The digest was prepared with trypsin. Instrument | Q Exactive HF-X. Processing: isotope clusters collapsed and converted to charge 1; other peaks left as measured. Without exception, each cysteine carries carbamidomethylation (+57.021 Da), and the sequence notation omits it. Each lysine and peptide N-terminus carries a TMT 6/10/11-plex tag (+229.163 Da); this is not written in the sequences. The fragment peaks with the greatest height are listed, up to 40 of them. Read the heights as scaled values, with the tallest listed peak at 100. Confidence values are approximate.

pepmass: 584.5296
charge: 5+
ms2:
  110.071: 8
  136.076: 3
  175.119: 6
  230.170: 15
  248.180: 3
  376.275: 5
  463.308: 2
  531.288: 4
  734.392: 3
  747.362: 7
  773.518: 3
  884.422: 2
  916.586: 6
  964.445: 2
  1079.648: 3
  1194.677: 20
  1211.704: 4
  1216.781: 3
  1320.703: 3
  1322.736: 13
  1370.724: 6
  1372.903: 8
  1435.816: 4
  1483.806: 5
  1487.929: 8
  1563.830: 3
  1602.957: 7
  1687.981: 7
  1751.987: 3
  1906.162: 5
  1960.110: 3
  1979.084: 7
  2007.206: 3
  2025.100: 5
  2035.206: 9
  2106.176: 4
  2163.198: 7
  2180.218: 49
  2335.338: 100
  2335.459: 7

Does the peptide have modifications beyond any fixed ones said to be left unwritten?
No, none to report.

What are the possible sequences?
1. LSKEYDQLLKEHSELQDR (confidence 99%)

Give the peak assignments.
b6 at 1194.677, intact tag at 230.170, b7 at 1322.736, b11 at 2035.206, imm H at 110.071, y6 at 747.362, y9 at 1370.724, b4 at 916.586, y1 at 175.119, y10 at 1483.806, b10 at 1906.162, b8 at 1435.816, y4 at 531.288, b5 at 1079.648, imm Y at 136.076, a11 at 2007.206, y7 at 884.422

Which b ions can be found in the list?
b4, b5, b6, b7, b8, b10 and b11.

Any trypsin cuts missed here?
2, located after K3 and K10.

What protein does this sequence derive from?
B-cell receptor-associated protein 29 (BCAP29, Q9UHQ4), residues 215 to 232.

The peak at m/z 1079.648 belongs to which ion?
m/z 1079.648: b5, the first 5 residues (LSKEY), charge 1+.